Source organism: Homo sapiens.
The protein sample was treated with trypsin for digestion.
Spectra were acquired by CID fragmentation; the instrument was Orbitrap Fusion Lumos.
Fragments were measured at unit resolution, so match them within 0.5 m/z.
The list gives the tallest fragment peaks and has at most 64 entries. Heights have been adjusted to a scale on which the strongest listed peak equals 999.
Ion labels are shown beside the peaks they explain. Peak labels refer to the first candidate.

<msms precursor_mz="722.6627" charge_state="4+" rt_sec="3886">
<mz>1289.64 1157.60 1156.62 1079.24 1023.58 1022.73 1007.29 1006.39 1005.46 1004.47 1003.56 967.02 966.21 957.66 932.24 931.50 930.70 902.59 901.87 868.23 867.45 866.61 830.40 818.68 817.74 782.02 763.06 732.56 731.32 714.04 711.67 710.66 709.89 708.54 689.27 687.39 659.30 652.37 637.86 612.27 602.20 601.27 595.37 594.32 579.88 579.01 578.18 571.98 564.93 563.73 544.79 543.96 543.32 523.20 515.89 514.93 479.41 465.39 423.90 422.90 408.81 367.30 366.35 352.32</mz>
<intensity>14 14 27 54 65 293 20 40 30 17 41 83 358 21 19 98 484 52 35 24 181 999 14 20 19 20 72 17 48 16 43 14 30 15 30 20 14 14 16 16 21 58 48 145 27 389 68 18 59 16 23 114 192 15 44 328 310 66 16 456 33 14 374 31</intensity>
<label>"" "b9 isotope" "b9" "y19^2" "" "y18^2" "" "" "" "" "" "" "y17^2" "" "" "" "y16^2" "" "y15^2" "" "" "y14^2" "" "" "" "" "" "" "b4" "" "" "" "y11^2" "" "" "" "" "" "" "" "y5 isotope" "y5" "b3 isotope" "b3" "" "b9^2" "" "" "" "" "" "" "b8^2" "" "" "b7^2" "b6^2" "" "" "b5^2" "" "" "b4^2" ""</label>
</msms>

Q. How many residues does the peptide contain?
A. Length: 23 residues.

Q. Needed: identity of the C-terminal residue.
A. R, that is, arginine.

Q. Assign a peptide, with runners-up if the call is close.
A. (tmtpro)-FAAHLIAGAPSEGSGALK(tmtpro)PELSR
Certainty: 0.99